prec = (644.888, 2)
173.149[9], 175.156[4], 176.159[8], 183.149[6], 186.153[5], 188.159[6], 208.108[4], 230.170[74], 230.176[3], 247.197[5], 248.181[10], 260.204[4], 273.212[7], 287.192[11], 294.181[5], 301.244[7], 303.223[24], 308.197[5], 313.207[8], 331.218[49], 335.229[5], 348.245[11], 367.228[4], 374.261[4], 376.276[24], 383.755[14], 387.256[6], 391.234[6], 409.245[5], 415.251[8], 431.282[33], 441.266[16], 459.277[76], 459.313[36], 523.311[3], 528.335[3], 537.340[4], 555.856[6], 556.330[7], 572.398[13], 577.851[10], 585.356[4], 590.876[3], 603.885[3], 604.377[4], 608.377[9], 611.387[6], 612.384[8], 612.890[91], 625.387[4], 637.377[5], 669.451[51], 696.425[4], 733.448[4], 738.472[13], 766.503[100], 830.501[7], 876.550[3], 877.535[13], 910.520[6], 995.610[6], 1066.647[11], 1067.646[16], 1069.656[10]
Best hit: (tmt)-TQPPLM(ox)K(tmt) (almost certain)
Backbone bonds with an ion: 5 of 6
Taxon: Rattus norvegicus
Labelled peaks:
766.50  y5-CH4SO
612.89  p-CH4SO²⁺
459.28  b2
230.17  cleaved tag
669.45  y4-CH4SO
331.22  b1
459.31  y2-CH4SO
431.28  a2
376.28  y1
303.22  a1
441.27  b2-H2O
572.40  y3-CH4SO
556.33  b3
830.50  y5
308.20  int PPL
335.23  y4-CH4SO²⁺
733.45  y4
367.23  y4²⁺
523.31  y2
528.34  a3

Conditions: Sample: Rattus norvegicus. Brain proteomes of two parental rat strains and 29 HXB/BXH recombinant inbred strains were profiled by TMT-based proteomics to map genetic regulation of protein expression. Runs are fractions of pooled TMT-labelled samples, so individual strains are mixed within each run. Sample details: material: whole brain. Cleavage enzyme: trypsin. The instrument in this experiment was Orbitrap Fusion; ions were fragmented by HCD.